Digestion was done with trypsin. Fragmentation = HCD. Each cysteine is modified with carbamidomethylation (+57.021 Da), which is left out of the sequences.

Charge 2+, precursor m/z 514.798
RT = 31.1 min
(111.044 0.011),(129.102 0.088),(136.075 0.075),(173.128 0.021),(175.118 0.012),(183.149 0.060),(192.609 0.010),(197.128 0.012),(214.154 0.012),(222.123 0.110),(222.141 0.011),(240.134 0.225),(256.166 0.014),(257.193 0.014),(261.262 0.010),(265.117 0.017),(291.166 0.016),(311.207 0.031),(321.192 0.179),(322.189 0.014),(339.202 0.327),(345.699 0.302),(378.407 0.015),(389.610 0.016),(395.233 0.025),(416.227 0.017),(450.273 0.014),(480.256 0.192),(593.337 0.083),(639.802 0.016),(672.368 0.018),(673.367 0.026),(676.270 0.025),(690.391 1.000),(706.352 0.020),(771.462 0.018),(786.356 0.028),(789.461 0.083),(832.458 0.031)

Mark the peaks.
{"y1": 175.118, "internal-VP": 197.128, "b2-H2O": 222.123, "b2": 240.134, "a3": 311.207, "b3-H2O": 321.192, "y2": 322.189, "b3": 339.202, "y6²⁺": 345.699, "y7²⁺": 395.233, "y8-H2O²⁺": 450.273, "y4": 480.256, "y5": 593.337, "y6-NH3": 673.367, "y6": 690.391, "y7": 789.461}

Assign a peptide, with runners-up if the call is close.
[Gln->pyro-Glu]-QKVPLGTFR
Estimated confidence: 99%

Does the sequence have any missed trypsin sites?
missed=1; after K2.